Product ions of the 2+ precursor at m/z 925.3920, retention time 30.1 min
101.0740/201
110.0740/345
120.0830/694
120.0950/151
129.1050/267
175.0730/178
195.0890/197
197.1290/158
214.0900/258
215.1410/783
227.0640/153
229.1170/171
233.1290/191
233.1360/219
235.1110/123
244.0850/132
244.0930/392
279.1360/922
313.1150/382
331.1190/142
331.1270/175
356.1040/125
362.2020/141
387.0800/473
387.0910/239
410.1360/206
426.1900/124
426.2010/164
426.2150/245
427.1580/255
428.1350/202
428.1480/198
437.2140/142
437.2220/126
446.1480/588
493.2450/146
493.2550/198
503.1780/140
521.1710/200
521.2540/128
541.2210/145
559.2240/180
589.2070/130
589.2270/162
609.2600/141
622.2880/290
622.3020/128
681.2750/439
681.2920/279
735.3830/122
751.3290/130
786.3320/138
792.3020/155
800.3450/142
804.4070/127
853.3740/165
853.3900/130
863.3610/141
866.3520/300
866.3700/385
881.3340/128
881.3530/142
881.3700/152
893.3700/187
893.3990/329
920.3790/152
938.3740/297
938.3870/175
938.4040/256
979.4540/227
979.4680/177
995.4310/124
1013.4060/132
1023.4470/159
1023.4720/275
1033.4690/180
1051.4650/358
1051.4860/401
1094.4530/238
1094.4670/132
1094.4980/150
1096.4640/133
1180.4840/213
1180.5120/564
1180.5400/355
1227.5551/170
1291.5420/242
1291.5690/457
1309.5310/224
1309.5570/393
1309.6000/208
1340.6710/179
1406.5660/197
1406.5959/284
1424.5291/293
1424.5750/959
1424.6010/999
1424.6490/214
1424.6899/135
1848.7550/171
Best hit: DSQDLGQHGLEEDFM(ox)L
Estimated confidence: 90%
Chemical formula: C77H116N20O31S | Monoisotopic mass: 1848.7836 Da | Error: -7.7 ppm | Intensity explained: 38% | Bonds covered: 10 of 15
Annotation: 110.07 imm. H | 120.08 imm. F | 175.07 a2 | 279.14 y2 | 313.12 b3-H2O | 331.13 b3 | 410.14 internal DFM(ox) | 426.20 y3 | 428.14 b4-H2O | 437.21 internal HGLE | 446.15 b4 | 541.22 b5-H2O | 609.26 y10-NH3^2 | 751.33 y13-H2O^2 | 786.33 b14^2 | 853.37 a8 | 863.36 b8-H2O | 881.37 b8 | 893.40 precursor-CH4SO^2 | 920.38 b9-H2O | 938.40 b9 | 1033.47 b10-H2O | 1051.49 b10 | 1180.51 b11 | 1227.56 y11-CH4SO | 1291.54 b12-H2O | 1291.57 y11 | 1309.56 b12 | 1406.60 b13-H2O | 1424.60 b13

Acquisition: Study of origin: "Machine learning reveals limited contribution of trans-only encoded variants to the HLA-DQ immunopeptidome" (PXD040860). The sample under study is from Homo sapiens. Digestion: none; peptides measured without protease treatment. Measured on TripleTOF 5600.